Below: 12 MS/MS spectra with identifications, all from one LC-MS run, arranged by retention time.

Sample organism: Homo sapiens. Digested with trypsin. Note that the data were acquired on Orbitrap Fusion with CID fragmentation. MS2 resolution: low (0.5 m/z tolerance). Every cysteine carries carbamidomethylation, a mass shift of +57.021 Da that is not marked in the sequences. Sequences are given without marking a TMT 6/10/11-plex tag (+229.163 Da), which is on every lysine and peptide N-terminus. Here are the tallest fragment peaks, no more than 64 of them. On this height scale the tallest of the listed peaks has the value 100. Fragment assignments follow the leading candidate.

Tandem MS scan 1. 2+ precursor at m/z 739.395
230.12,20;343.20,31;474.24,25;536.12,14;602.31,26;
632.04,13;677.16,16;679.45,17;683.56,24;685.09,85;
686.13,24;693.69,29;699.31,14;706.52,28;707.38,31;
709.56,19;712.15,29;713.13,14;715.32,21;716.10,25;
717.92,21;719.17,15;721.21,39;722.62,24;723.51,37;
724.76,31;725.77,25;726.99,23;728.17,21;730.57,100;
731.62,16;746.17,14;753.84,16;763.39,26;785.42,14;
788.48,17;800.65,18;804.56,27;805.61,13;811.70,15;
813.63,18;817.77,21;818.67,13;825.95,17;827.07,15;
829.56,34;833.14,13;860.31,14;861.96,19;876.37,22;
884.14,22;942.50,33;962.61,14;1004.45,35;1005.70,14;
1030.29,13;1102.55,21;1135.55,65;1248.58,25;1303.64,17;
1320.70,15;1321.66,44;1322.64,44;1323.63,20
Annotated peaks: 343.20 b1; 474.24 b2; 536.12 y4; 602.31 b3; 715.32 b4; 730.57 precursor-H2O++; 763.39 y6; 829.56 b5; 876.37 y7; 942.50 b6; 1004.45 y8; 1102.55 b7; 1135.55 y9; 1303.64 b9
Peptide call: LMQLNLCSNR
Confidence: 99%
Elemental formula: C58[13C]4H109N18[15N]O18S2
Bonds covered: 8 of 9
Protein match: Osteomodulin (OMD, Q99983)
Observed mass: 1476.775 Da

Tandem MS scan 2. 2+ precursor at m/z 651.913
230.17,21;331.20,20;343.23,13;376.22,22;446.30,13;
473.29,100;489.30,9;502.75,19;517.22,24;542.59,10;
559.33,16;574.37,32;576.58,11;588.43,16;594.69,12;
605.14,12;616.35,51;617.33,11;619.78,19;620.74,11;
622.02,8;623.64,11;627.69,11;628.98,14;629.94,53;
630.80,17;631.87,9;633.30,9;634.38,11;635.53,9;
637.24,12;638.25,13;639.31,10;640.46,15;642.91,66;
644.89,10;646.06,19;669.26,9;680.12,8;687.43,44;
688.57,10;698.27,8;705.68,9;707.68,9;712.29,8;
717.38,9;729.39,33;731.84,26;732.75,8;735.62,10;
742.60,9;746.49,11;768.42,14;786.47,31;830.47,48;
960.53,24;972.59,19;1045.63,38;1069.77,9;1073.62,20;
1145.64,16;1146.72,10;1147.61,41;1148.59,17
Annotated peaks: 331.20 b1; 376.22 y1; 473.29 y2; 489.30 a2; 517.22 b2; 574.37 y3; 588.43 a3; 616.35 b3; 617.33 b3 iso1; 642.91 precursor-H2O++; 687.43 y4; 688.57 y4 iso1; 729.39 b4; 786.47 y5; 830.47 b5; 972.59 y6
Peptide call: TWVLTPK
Confidence: 99%
Elemental formula: C57[13C]8H105N11[15N]2O14
Bonds covered: 6 of 6
Protein match: Gamma-aminobutyric acid receptor subunit gamma-2 (GABRG2, P18507)
Observed mass: 1301.811 Da

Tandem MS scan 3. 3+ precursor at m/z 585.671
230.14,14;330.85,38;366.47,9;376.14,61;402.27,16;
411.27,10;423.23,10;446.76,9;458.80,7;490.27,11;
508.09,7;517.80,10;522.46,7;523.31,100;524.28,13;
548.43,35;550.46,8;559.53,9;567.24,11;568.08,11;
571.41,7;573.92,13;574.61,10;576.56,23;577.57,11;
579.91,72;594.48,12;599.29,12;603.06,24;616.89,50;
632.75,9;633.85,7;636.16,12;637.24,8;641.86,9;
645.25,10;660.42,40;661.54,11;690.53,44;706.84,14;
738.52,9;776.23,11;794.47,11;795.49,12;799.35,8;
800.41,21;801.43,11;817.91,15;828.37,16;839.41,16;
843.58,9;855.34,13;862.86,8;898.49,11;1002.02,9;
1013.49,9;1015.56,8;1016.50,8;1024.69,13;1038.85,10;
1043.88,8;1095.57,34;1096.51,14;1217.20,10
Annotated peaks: 330.85 y3++; 376.14 y1; 411.27 b5-H2O++; 423.23 y5++; 446.76 b6-H2O++; 458.80 y6++; 490.27 b2; 523.31 y2; 524.28 y2 iso1; 548.43 b8++; 579.91 precursor-H2O+++; 616.89 b9++; 660.42 y3; 661.54 y3 iso1; 690.53 b10++; 706.84 y10++; 738.52 b4; 839.41 b5; 1095.57 b8; 1096.51 b8 iso1
Peptide call: LFFTTANAHFK
Confidence: 99%
Elemental formula: C79[13C]8H129N17[15N]2O19
Bonds covered: 8 of 10
Protein match: DmX-like protein 2 (DMXL2, Q8TDJ6)
Observed mass: 1753.991 Da

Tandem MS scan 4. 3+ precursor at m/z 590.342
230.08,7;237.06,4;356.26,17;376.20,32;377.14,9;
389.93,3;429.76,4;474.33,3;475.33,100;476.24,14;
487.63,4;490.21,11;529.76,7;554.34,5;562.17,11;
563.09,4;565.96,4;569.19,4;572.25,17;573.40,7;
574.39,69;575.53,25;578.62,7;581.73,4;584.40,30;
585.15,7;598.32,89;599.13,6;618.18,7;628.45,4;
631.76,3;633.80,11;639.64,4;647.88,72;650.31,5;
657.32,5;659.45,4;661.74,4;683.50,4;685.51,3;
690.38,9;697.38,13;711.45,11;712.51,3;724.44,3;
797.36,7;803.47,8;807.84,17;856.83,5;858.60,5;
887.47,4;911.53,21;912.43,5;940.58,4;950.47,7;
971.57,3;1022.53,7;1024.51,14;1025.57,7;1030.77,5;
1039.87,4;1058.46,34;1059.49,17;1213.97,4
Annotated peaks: 356.26 y4++; 376.20 y1; 377.14 y1 iso1; 429.76 y5++; 475.33 y2; 476.24 y2 iso1; 529.76 b7++; 574.39 y3; 575.53 y3 iso1; 584.40 precursor-H2O+++; 598.32 b8++; 647.88 b9++; 650.31 b4; 685.51 y9++; 697.38 b10++; 711.45 y4; 712.51 y4 iso1; 797.36 b5; 858.60 y5; 911.53 b6; 912.43 b6 iso1; 1058.46 b7; 1059.49 b7 iso1
Peptide call: GIYSFNFHVVK
Confidence: 99%
Elemental formula: C80[13C]8H131N17[15N]2O19
Bonds covered: 8 of 10
Protein match: Cerebellin-1 (CBLN1, P23435)
Observed mass: 1768.004 Da

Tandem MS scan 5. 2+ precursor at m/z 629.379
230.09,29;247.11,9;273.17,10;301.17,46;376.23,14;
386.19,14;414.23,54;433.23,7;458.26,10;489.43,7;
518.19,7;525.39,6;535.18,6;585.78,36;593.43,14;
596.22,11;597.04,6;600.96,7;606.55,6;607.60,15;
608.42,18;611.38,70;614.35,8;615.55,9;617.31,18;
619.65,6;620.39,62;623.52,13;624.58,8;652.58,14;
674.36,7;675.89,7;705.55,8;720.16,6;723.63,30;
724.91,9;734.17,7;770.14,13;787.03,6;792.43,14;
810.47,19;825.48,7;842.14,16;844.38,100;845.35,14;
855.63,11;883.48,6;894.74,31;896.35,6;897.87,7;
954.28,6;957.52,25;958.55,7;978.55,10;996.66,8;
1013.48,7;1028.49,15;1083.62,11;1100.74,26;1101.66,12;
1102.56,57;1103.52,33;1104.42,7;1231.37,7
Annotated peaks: 273.17 a1; 301.17 b1; 386.19 a2; 414.23 b2; 518.19 y4-NH3; 535.18 y4; 617.31 y5-NH3; 620.39 precursor-H2O++; 705.55 b5-H2O; 792.43 b6-H2O; 810.47 b6; 844.38 y7; 845.35 y7 iso1; 957.52 y8; 958.55 y8 iso1; 978.55 b7-H2O; 996.66 b7; 1083.62 b8
Peptide call: ALPLVSWSR
Confidence: 99%
Elemental formula: C56[13C]4H97N14[15N]O14
Bonds covered: 6 of 8
Protein match: Rho guanine nucleotide exchange factor 15 (ARHGEF15, O94989)
Observed mass: 1256.743 Da

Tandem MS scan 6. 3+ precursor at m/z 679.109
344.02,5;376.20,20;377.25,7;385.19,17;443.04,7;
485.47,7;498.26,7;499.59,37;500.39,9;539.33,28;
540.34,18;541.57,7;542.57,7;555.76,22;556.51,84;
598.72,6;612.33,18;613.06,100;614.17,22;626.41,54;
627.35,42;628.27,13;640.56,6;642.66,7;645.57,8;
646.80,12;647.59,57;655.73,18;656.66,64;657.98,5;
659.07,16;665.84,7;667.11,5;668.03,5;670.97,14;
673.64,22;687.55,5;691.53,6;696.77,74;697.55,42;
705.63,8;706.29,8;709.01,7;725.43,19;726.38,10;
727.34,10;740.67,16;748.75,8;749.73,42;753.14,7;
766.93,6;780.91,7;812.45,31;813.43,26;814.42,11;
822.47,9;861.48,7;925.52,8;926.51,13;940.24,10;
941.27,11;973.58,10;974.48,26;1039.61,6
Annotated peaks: 376.20 y1; 377.25 y1 iso1; 499.59 b5++; 539.33 y2; 555.76 b6++; 612.33 b7++; 626.41 y3; 705.63 b9++; 725.43 y4; 726.38 y4 iso1; 812.45 y5; 925.52 y6
Peptide call: KVPTIILSVSYK
Confidence: 99%
Elemental formula: C88[13C]12H170N17[15N]3O23
Bonds covered: 7 of 11
Protein match: Ankyrin repeat and sterile alpha motif domain-containing protein 1B (ANKS1B, Q7Z6G8)
Observed mass: 2034.305 Da

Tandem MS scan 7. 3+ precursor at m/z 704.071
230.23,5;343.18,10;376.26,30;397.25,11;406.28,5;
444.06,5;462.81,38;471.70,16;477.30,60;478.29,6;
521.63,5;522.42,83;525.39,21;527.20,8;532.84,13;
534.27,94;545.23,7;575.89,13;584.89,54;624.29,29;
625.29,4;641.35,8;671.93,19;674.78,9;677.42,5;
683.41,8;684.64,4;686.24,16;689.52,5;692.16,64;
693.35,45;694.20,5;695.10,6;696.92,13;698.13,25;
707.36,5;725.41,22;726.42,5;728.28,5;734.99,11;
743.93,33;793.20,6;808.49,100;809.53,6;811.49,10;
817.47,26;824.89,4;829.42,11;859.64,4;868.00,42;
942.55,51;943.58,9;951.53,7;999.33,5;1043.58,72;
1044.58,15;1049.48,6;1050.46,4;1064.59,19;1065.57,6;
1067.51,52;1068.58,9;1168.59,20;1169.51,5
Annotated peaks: 376.26 y1; 397.25 b2-NH3; 462.81 b7-H2O++; 471.70 b7++; 477.30 y2; 478.29 y2 iso1; 522.42 b8++; 525.39 y7-H2O++; 527.20 b3; 534.27 y7++; 575.89 y8-H2O++; 584.89 y8++; 624.29 y3; 625.29 y3 iso1; 641.35 b4 or y9++; 692.16 y10++; 698.13 precursor-H2O+++; 707.36 y4-H2O; 725.41 y4; 728.28 b5; 734.99 b12-H2O++; 743.93 b12++; 808.49 b13-H2O++; 811.49 b6-H2O; 817.47 b13++; 829.42 b6; 868.00 b14++; 942.55 b7; 943.58 b7 iso1; 1043.58 b8; 1044.58 b8 iso1; 1067.51 y7; 1068.58 y7 iso1; 1168.59 y8; 1169.51 y8 iso1
Peptide call: AIINSTITPNMTFTK
Confidence: 99%
Elemental formula: C89[13C]8H162N20[15N]2O27S
Bonds covered: 9 of 14
Protein match: Homer protein homolog 1 (HOMER1, Q86YM7)
Observed mass: 2109.191 Da

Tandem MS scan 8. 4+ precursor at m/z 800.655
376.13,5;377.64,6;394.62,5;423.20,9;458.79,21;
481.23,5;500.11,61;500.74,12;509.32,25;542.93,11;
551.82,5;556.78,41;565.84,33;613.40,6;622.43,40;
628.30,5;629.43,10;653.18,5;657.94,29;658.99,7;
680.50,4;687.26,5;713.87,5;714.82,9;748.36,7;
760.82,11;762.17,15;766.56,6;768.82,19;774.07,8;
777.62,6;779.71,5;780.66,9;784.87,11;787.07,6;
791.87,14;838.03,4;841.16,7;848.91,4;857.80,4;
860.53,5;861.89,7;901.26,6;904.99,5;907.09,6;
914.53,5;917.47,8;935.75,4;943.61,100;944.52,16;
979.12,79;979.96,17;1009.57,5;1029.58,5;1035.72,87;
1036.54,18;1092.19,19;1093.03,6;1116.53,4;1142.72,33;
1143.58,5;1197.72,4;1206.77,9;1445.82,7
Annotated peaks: 423.20 b6++; 458.79 b7++; 481.23 b3; 509.32 b8++; 565.84 b9++; 622.43 b10++; 628.30 b4; 629.43 y17+++; 657.94 b11++; 714.82 y13++; 762.17 y21+++; 838.03 y15++; 914.53 y8-NH3; 943.61 y17++; 979.12 y18++; 1035.72 y19++; 1092.19 y20++; 1142.72 y21++
Peptide call: GGHFCGATLIAPNFVMSAAHCVANVNVR
Confidence: 90%
Elemental formula: C136[13C]4H220N41[15N]O38S3
Bonds covered: 10 of 27
Protein match: Neutrophil elastase (ELANE, P08246)
Observed mass: 3198.591 Da

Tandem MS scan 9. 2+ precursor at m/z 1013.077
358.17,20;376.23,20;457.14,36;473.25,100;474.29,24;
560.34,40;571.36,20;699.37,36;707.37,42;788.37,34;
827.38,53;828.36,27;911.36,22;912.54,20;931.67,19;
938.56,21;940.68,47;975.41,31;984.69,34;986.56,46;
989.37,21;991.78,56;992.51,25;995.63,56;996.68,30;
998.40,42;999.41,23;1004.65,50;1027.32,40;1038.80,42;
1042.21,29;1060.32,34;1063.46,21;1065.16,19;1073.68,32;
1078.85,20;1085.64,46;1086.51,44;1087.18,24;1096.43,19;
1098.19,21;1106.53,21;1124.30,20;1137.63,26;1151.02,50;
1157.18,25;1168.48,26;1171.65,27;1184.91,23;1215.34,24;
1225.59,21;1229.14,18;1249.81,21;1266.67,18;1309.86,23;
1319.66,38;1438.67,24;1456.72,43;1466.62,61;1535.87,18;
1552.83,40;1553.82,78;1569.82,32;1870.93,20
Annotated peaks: 358.17 b1; 376.23 y1; 457.14 b2; 473.25 y2; 474.29 y2 iso1; 560.34 y3; 699.37 b4; 707.37 y4; 827.38 b5; 828.36 b5 iso1; 911.36 y6; 940.68 b6; 998.40 y7; 999.41 y7 iso1; 1027.32 b7; 1085.64 y8; 1096.43 b8-H2O; 1171.65 b9; 1438.67 y11-NH3; 1535.87 b12-NH3; 1552.83 b12
Peptide call: QVIEQLSSGFFSPK
Confidence: 99%
Elemental formula: C88[13C]8H151N19[15N]2O26
Bonds covered: 12 of 13
Protein match: Glycogen phosphorylase, muscle form (PYGM, P11217)
Observed mass: 2024.139 Da

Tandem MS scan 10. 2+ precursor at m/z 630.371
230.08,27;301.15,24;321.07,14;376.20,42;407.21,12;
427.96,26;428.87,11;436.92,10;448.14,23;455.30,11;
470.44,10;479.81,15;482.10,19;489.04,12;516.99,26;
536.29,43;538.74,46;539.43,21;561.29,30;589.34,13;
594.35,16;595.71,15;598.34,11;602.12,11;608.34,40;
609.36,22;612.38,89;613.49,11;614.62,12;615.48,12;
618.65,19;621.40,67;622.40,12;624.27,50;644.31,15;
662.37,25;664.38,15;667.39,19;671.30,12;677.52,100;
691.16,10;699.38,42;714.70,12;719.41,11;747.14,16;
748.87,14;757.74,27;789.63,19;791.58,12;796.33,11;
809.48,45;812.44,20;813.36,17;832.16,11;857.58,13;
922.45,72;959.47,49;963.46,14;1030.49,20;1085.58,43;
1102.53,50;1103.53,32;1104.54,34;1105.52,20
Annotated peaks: 301.15 b1; 321.07 y2-NH3; 448.14 b2; 561.29 b3; 598.34 y4; 621.40 precursor-H2O++; 644.31 b4-H2O; 662.37 b4; 699.38 y5; 809.48 b5; 812.44 y6; 922.45 b6; 959.47 y7; 1085.58 b7
Peptide call: AFLTFLYR
Confidence: 99%
Elemental formula: C60[13C]4H95N12[15N]O13
Bonds covered: 7 of 7
Protein match: DENN domain-containing protein 4B (DENND4B, O75064)
Observed mass: 1258.727 Da

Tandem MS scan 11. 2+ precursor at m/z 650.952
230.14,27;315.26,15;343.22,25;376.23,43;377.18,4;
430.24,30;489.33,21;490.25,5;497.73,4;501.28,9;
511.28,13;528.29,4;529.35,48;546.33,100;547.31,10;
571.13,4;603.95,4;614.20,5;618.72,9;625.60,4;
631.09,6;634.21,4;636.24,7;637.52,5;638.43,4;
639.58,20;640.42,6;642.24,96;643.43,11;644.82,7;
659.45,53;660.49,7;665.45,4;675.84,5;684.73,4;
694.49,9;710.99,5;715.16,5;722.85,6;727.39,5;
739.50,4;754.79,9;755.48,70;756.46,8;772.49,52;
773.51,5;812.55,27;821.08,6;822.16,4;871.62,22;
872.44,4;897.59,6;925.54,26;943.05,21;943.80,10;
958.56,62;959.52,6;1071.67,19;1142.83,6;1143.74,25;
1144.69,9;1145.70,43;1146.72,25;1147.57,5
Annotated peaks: 315.26 a1; 343.22 b1; 376.23 y1; 377.18 y1 iso1; 430.24 b2; 489.33 y2; 490.25 y2 iso1; 501.28 a3; 511.28 b3-H2O; 528.29 y3-H2O; 529.35 b3; 546.33 y3; 547.31 y3 iso1; 642.24 precursor-H2O++; 659.45 y4; 660.49 y4 iso1; 755.48 b5; 756.46 b5 iso1; 772.49 y5; 773.51 y5 iso1; 812.55 b6; 871.62 y6; 872.44 y6 iso1; 897.59 a7; 925.54 b7; 958.56 y7; 959.52 y7 iso1
Peptide call: LSVLLGLK
Confidence: 99%
Elemental formula: C56[13C]8H115N11[15N]2O14
Bonds covered: 7 of 7
Protein match: ADP-ribosylation factor-like protein 6 (ARL6, Q9H0F7)
Observed mass: 1299.889 Da

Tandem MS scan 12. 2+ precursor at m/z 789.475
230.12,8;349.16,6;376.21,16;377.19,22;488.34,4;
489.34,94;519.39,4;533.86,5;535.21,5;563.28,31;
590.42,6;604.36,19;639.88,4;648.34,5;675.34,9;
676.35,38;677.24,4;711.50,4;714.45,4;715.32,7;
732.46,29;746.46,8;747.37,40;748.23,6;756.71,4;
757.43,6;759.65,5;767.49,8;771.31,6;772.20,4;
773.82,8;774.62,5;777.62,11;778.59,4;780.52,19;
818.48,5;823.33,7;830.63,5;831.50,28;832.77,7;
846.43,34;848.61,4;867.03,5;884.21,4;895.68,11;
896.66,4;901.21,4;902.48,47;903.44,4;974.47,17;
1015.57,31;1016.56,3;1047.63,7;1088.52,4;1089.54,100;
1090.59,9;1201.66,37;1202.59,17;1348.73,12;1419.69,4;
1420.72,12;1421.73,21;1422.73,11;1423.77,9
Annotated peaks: 349.16 a1; 376.21 y1; 377.19 b1; 489.34 y2; 535.21 a2; 563.28 b2; 604.36 y3; 648.34 a3; 676.35 b3; 677.24 b3 iso1; 714.45 y4-H2O; 715.32 y4-NH3; 732.46 y4; 747.37 b4; 748.23 b4 iso1; 780.52 precursor-H2O++; 818.48 a5; 831.50 y5; 846.43 b5; 902.48 y6; 903.44 y6 iso1; 974.47 b6; 1015.57 y7; 1016.56 y7 iso1; 1089.54 b7; 1090.59 b7 iso1; 1201.66 y8
Peptide call: FWLAVQDLK
Confidence: 99%
Elemental formula: C71[13C]8H122N14[15N]2O17
Bonds covered: 8 of 8
Protein match: Regulator of G-protein signaling 6 (RGS6, P49758)
Observed mass: 1576.935 Da